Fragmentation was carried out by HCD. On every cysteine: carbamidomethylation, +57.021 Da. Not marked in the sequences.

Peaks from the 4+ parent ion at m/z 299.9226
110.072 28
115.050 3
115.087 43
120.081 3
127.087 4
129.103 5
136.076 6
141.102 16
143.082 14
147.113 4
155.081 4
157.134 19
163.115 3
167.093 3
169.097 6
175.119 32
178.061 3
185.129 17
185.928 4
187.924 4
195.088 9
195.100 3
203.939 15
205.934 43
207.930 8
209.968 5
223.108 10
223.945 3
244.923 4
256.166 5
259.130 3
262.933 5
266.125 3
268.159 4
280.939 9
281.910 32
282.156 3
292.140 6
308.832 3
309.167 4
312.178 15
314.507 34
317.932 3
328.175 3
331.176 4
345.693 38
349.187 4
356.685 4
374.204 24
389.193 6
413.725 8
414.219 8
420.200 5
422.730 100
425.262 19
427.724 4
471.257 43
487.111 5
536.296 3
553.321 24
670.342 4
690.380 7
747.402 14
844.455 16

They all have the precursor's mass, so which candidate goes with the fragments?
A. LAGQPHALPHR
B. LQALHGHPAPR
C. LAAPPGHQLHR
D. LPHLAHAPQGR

LAAPPGHQLHR (C). Counting the matched b and y ions gives 3 for A, 2 for B, 15 for C and 1 for D.

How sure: 99%
Assigned peaks:
mz,ion
175.119,y1 +R
312.178,y2 +H
425.262,y3 +L
553.321,y4 +Q
690.380,y5 +H
345.693,y5++
747.402,y6 +G
374.204,y6++
844.455,y7 +P
422.730,y7++
282.156,y7+++
471.257,y8++ +P
314.507,y8+++
185.129,b2 +LA
256.166,b3 +A
536.296,y4-NH3
414.219,y7-NH3++
157.134,a2
115.087,internal-AA-CO
127.087,internal-PG-CO
141.102,internal-AP-CO
143.082,internal-AA
155.081,internal-PG
167.093,internal-GH-CO
169.097,internal-AP
195.088,internal-GH
266.125,internal-HQ
292.140,internal-PGH
389.193,internal-PPGH
420.200,internal-PGHQ
670.342,internal-PGHQLH
110.072,imm H